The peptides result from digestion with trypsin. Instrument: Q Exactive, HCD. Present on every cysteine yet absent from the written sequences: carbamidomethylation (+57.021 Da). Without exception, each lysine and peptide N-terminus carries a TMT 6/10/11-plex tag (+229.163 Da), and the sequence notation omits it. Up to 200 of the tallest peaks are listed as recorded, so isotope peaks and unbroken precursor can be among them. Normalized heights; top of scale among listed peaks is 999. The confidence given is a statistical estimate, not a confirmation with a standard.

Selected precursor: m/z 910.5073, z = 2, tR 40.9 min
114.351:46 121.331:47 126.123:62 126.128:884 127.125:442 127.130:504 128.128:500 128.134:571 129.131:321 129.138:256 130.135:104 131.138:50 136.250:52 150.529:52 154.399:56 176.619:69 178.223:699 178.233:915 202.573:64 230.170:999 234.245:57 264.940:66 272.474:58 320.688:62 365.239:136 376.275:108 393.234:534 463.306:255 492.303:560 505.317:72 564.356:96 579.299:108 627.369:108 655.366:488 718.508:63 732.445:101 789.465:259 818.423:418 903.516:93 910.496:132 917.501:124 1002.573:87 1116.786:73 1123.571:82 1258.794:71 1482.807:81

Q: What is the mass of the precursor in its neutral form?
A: 1819.000 Da, found by subtracting 1.00728 from the m/z and multiplying the difference by 2.

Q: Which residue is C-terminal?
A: Lysine (K).

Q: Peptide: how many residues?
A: Residues: 12.

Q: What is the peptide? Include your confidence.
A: YVYYVNGPATSK
How sure: 99%
Close rivals: none found

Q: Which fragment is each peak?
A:
230.170	tag ion
126.128	reporter
128.134	reporter
492.303	b2
393.234	b1
127.130	reporter
128.128	reporter
655.366	b3
127.125	reporter
818.423	b4
129.131	reporter
789.465	y6
129.138	reporter
463.306	y2
365.239	a1
917.501	b5
376.275	y1
627.369	a3
130.135	reporter
732.445	y5
564.356	y3
903.516	y7
1002.573	y8
126.123	reporter
131.138	reporter

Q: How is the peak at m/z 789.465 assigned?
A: At m/z 789.465: y6, corresponding to the last 6 residues (GPATSK), charge 1+.

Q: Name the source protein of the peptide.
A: Dihydroxyacetone phosphate acyltransferase (Gnpat, Q9ES71), residues 648 to 659.

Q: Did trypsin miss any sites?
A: Missed cleavages: none.